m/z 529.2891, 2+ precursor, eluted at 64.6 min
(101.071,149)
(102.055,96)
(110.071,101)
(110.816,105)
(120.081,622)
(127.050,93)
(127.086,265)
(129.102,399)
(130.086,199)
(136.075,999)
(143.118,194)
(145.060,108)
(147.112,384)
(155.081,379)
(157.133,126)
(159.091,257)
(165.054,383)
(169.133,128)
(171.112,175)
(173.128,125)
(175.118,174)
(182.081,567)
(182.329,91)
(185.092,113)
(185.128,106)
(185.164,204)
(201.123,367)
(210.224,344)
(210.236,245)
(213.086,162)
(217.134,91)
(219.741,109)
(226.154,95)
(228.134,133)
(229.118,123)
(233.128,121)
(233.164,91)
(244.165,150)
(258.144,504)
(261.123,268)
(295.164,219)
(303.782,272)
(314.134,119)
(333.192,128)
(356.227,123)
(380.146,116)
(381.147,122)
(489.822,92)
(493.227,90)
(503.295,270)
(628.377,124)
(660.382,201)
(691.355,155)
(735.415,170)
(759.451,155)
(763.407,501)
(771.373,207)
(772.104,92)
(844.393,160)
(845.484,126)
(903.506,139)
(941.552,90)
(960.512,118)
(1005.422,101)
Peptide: KNLFPYIY - 95%
Mods: none
Precursor error: -0.7 ppm
Intensity explained: 26%
Bonds covered: 4 of 7
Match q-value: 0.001
Marked peaks: 182.081 [y_1+], 295.164 [y_2+], 356.227 [b_3+], 503.295 [b_4+], 763.407 [b_6+], 735.415 [a_6+], 120.081 [F immonium], 136.075 [Y immonium]

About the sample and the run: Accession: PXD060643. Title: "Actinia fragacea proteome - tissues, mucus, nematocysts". Origin (species): Actinia fragacea. The sample was digested using trypsin. MS used: Q Exactive HF.